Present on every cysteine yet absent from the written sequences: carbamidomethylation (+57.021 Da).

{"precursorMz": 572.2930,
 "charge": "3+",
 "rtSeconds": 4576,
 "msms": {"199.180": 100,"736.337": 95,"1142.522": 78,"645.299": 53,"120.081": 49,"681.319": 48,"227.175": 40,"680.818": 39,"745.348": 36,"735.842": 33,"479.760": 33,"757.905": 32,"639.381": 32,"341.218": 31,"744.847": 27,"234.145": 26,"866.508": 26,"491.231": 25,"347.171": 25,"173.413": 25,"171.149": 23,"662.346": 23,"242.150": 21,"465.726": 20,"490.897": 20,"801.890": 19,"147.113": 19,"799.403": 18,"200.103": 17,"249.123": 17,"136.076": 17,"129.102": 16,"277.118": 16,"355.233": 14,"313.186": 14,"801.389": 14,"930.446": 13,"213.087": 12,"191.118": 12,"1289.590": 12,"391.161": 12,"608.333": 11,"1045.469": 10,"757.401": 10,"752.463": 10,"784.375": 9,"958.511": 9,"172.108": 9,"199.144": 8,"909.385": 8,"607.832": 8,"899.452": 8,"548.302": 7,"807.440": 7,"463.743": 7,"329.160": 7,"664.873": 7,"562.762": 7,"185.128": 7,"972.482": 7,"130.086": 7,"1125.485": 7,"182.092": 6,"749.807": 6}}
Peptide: ILQAFPDMHNSNISK
Probability: 99%
Alternatives: none close
Elemental formula: C75H119N21O23S
Matched intensity: 67%
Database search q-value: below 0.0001
Order not shown by the fragments: S11-I13
Fragment assignments:
147.113,y1
234.145,y2
548.302,y5
662.346,y6
799.403,y7
930.446,y8
465.726,y8++
1045.469,y9
1142.522,y10
1289.590,y11
645.299,y11++
680.818,y12++
744.847,y13++
801.389,y14++
227.175,b2
355.233,b3
129.102,y1-H2O
130.086,y1-NH3
562.762,y10-H2O++
735.842,y13-H2O++
736.337,y13-NH3++
199.180,a2
172.108,internal QA-CO
200.103,internal QA
213.087,internal PD
242.150,internal LQ
313.186,internal LQA
347.171,internal QAF
120.081,Imm-F
681.319,y12++ 13C
745.348,y13++ 13C
801.890,y14++ 13C

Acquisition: Sample species: Homo sapiens. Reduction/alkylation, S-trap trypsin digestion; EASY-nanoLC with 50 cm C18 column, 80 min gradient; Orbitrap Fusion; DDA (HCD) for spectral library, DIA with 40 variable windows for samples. The peptides result from digestion with trypsin. Fragmentation: HCD; instrument: Orbitrap Fusion.